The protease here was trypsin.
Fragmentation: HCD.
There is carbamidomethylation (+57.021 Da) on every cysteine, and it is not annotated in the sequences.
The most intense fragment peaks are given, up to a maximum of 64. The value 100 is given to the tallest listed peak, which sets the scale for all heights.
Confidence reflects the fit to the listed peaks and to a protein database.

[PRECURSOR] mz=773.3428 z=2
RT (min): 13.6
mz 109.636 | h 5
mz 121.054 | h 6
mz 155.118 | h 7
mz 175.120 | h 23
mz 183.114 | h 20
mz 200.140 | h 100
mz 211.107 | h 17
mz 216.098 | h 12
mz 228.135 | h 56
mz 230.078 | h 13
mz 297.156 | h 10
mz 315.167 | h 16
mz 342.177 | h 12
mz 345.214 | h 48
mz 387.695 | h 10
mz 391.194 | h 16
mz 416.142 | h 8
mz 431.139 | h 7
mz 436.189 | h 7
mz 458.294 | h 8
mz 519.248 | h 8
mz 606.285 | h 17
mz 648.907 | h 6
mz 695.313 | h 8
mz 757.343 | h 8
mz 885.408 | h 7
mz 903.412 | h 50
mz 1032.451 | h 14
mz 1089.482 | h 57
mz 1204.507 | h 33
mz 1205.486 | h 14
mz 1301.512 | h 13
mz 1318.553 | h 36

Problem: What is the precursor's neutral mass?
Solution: M = (m/z − 1.00728) × 2 = 1544.671 Da.

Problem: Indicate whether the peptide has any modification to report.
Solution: No modifications to list.

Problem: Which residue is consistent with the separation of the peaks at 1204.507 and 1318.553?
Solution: Peak-to-peak difference 114.046; matches asparagine (N), residue mass 114.043.

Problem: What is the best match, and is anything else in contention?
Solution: {"NLNDGEEPASQSER": "almost certain"}

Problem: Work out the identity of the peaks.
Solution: 175.120 (y1), 200.140 (a2), 211.107 (b2-NH3), 216.098 (SQ internal), 228.135 (b2), 230.078 (ND internal), 342.177 (b3), 387.695 (y7++), 391.194 (y3), 416.142 (NDGE internal), 431.139 (DGEE internal), 519.248 (y4), 606.285 (y5), 757.343 (y7-NH3), 885.408 (y8-H2O), 903.412 (y8), 1032.451 (y9), 1089.482 (y10), 1204.507 (y11), 1301.512 (y12-NH3), 1318.553 (y12)

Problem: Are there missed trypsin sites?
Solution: Count: 0.

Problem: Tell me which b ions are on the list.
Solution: b2 and b3.

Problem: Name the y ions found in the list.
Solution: y1, y3, y4, y5, y7, y8, y9, y10, y11 and y12.